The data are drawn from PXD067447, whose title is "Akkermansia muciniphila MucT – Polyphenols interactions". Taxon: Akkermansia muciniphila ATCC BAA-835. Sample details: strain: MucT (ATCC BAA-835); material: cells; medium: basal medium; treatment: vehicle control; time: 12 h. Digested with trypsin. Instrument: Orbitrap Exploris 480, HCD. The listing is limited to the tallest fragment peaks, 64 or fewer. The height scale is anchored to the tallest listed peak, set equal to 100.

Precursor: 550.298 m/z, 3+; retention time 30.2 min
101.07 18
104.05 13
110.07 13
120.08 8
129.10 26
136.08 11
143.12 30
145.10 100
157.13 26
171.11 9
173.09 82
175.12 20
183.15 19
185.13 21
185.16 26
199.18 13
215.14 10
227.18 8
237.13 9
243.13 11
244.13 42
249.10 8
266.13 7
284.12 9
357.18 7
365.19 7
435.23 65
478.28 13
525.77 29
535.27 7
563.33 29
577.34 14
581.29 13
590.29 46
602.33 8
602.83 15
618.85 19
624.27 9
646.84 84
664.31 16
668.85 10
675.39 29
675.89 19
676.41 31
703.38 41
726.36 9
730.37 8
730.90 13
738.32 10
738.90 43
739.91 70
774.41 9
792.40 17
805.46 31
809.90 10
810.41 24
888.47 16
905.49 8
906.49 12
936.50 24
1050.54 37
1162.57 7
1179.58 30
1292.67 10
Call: TAALLENMELKPYR [99%]
Modified residues: none | Molecular formula: C73H121N19O22S | Theoretical neutral mass: 1647.8654 Da | Intensity explained: 62% | Bond coverage: 12 of 13 | Protein match: Lipid A biosynthesis acyltransferase (Amuc_1541, B2ULH5) | Position in protein: 292-305 | Order not shown by the fragments: P12-Y13
Identified fragments: 104.05 [immonium M]; 136.08 [immonium Y]; 145.10 [a2]; 157.13 [internal AL-CO]; 173.09 [b2]; 175.12 [y1]; 185.13 [internal AL]; 199.18 [internal LL-CO]; 215.14 [internal LE-CO]; 227.18 [internal LL]; 243.13 [internal LE]; 244.13 [b3]; 357.18 [internal LEN]; 435.23 [y3]; 525.77 [y8²⁺]; 563.33 [y4]; 581.29 [y9-H2O²⁺]; 590.29 [y9²⁺]; 646.84 [y10²⁺]; 676.41 [y5]; 703.38 [y11²⁺]; 738.90 [y12²⁺]; 774.41 [y13²⁺]; 805.46 [y6]; 936.50 [y7]; 1050.54 [y8]; 1179.58 [y9]; 1292.67 [y10]
Probably co-isolated: VIQHVPADMGGALLKETMQR [z=4] - 478.28 [b4]; 535.27 [y4]; 577.34 [b5]; 664.31 [y5]; 792.40 [y6]; 905.49 [y7]